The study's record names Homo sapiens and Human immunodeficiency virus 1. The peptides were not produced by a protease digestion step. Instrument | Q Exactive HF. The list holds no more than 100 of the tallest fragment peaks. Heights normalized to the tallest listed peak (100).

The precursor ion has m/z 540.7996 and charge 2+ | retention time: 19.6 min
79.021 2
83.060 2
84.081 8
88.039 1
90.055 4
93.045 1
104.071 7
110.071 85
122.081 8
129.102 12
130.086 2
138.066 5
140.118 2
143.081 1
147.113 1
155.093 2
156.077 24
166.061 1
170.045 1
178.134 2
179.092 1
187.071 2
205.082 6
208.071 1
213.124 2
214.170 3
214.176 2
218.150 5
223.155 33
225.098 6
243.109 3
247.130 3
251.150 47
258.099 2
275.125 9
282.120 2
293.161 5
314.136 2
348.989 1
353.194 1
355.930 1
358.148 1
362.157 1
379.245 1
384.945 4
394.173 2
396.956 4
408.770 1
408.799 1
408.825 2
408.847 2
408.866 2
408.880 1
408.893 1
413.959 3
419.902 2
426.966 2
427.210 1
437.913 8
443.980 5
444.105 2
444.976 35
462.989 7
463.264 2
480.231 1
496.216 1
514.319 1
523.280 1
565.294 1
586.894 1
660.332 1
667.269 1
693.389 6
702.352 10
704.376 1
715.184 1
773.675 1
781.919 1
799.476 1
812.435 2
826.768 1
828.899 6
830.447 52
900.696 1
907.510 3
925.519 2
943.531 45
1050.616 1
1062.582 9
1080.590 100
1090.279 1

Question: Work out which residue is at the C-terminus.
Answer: H = histidine.

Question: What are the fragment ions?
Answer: 84.081 = Imm-K-NH3, 110.071 = Imm-H, 138.066 = y1-H2O, 156.077 = y1, 223.155 = a2, 225.098 = y2-H2O, 243.109 = y2, 251.150 = b2, 379.245 = b3, 463.264 = b8^2+, 702.352 = y6, 812.435 = y7-H2O, 830.447 = y7, 907.510 = b8-H2O, 925.519 = b8, 943.531 = y8, 1080.590 = prec

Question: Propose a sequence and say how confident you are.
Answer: HLKTRTTSH
Reliability: 99%

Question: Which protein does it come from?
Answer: Histone H2A.V (H2AZ2, Q71UI9, Homo sapiens), residues 36 to 44.

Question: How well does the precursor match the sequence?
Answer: The calculated m/z is 540.7991, so the error is +1.0 ppm.

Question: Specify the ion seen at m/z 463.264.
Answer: mz=463.264; ion=b8^2+; description=the first 8 residues (HLKTRTTS), charge 2+